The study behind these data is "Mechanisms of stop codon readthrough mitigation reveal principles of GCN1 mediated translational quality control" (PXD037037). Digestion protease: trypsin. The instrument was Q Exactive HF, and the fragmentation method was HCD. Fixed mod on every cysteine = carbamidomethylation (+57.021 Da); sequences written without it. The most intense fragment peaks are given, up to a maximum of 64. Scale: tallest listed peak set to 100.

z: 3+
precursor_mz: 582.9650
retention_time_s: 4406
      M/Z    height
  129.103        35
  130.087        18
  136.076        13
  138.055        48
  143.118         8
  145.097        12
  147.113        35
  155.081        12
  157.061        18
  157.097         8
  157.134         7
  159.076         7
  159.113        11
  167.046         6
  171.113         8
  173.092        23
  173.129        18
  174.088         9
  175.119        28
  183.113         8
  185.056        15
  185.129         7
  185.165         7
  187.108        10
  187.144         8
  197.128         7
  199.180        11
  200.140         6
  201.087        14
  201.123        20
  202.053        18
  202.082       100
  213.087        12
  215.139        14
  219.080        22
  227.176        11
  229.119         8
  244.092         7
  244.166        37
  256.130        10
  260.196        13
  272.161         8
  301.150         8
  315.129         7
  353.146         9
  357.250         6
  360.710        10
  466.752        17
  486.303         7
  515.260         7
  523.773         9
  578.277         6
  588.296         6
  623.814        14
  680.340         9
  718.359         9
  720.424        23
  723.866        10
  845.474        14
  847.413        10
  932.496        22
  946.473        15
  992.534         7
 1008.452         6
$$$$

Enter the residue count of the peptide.
It contains 16 residues.

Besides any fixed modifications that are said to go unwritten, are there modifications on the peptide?
No modification to report.

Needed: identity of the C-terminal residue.
That is arginine (R).

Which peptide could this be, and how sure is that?
SNVSLAENPDHPPTLR [99%]

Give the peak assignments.
174.088 -> a2 | 175.119 -> y1 | 185.056 -> b2-NH3 | 202.082 -> b2 | 272.161 -> internal SLA | 301.150 -> b3 | 315.129 -> internal AEN | 360.710 -> y6++ | 466.752 -> y8++ | 486.303 -> y4 | 515.260 -> y9-NH3++ | 523.773 -> y9++ | 588.296 -> y10++ | 623.814 -> y11++ | 720.424 -> y6 | 723.866 -> y13++ | 932.496 -> y8